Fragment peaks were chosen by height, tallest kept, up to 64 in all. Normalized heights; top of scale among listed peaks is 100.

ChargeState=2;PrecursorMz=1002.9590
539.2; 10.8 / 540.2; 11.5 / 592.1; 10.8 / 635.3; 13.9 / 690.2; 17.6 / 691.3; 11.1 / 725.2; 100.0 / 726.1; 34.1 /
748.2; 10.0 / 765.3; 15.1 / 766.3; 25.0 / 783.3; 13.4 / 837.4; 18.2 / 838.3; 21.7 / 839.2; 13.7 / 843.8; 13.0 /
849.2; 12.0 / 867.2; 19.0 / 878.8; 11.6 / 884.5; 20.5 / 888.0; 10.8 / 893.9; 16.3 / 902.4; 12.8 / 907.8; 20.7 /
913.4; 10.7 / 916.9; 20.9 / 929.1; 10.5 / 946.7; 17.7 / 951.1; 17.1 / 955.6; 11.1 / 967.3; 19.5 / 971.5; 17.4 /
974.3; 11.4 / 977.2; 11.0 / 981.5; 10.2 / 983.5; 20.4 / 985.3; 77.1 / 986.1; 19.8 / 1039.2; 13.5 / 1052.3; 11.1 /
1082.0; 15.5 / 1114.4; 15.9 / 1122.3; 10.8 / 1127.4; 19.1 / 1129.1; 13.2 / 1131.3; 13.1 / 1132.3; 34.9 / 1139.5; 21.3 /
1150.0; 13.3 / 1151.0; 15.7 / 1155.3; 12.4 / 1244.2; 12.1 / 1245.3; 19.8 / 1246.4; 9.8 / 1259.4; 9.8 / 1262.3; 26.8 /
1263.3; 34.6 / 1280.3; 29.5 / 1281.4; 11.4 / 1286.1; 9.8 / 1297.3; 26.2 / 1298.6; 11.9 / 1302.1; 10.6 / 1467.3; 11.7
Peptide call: ETTDNFGTSTLIGEGSYGR (confident, 99%)
Modifications: none | Molecular formula: C84H129N23O34 | Mass error: -1.9 ppm | Backbone bonds with an ion: 9 of 18 | Residues whose order the peaks leave open: E1-T2, D4-F6, T10-L11, G13-E14, G15-R19
Peak annotations:
- y7, 725.2
- b12-NH3, 1263.3
- y7 M+1, 726.1
- b12, 1280.3
- y13, 1297.3
- y8, 838.3
- y11, 1139.5
- y16++, 837.4
- b6-H2O, 690.2
- b7, 765.3
- y8 M+1, 839.2
- b8-NH3, 849.2
- b12 M+1, 1281.4
- y10, 1052.3
- y5, 539.2
- y17++, 888.0
- b7-NH3, 748.2

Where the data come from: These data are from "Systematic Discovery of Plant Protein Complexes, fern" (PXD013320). The sample under study is from Ceratopteris richardii. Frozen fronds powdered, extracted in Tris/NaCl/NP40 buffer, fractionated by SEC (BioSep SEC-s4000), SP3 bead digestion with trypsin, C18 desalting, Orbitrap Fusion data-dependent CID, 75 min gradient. The sample: run type: fraction series; material: frond extract; extract: native extract, size exclusion chromatography. The proteins had been digested by trypsin. MS/MS acquired on Orbitrap Fusion. Fragment m/z values are accurate only to about 0.5.